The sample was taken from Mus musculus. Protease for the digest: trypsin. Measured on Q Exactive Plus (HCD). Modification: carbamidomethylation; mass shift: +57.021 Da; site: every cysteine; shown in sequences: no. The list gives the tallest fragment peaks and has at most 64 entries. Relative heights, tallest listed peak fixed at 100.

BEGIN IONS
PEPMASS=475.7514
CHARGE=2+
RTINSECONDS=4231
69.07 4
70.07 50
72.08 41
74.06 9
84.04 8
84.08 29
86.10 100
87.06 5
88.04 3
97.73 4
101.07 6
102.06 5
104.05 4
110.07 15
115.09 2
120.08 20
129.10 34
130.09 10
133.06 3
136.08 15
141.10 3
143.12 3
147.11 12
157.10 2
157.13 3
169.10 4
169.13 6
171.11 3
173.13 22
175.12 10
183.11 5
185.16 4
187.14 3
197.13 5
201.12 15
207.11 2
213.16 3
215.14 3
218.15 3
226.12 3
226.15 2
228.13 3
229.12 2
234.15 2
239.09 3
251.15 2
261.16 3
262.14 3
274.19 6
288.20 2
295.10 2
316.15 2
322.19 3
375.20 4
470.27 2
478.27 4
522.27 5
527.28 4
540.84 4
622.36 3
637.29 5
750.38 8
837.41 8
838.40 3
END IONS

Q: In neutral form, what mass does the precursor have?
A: Result 949.488 Da; calc: (m/z − 1.00728) × 2.

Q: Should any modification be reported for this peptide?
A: Nope.

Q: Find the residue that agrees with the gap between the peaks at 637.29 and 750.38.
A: The distance between the peaks is 113.09, which fits the residue mass of leucine or isoleucine (L/I), 113.08.

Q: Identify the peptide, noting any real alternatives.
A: ISLDFNNK, 0.99

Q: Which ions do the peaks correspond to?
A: 84.08 = immonium K-NH3; 86.10 = immonium L/I; 87.06 = immonium N; 88.04 = immonium D; 120.08 = immonium F; 129.10 = y1-H2O; 130.09 = y1-NH3; 147.11 = y1; 173.13 = a2; 183.11 = b2-H2O; 201.12 = b2; 261.16 = y2; 316.15 = internal-SLD; 375.20 = y3; 522.27 = y4; 637.29 = y5; 750.38 = y6; 837.41 = y7

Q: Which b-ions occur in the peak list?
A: b2.